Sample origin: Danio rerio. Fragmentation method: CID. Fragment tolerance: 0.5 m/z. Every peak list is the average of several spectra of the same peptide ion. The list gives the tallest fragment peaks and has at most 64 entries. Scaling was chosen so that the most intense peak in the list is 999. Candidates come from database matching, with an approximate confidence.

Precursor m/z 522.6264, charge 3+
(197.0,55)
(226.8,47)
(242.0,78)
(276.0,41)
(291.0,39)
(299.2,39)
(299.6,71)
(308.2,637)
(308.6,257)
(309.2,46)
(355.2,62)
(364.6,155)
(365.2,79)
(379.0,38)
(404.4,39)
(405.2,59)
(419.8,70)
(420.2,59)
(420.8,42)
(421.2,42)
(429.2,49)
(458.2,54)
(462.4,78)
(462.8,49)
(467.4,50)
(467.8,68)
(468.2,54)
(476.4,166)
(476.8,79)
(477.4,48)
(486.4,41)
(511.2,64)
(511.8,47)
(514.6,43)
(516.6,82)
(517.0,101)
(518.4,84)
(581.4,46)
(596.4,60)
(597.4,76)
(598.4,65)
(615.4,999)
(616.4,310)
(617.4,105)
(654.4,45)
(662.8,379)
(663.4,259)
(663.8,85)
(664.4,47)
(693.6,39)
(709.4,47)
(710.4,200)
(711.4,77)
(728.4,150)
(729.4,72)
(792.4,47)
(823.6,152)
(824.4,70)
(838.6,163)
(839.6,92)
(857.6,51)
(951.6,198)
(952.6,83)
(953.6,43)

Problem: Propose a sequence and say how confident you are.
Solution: IKPEQLELPNQTR (99%)

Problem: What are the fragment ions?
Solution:
308.2 → y5^2
364.6 → y6^2
404.4 → y3
419.8 → b7^2
468.2 → b4
476.4 → b8^2
517.0 → precursor-18^3
518.4 → y4
596.4 → b5
597.4 → y5-18
615.4 → y5
616.4 → y5 isotope
662.8 → y11^2
709.4 → b6
710.4 → y6-18
711.4 → y6-18 isotope
728.4 → y6
729.4 → y6 isotope
838.6 → b7
839.6 → b7 isotope
857.6 → y7
951.6 → b8
952.6 → b8 isotope

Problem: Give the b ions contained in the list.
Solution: b4, b5, b6, b7 and b8.

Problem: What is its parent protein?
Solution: Transmembrane protein 65 (tmem65, B3DHU2), residues 35 to 47.

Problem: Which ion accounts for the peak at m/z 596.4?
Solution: The identity of the m/z 596.4 peak is b5: the first 5 residues (IKPEQ), charge 1+.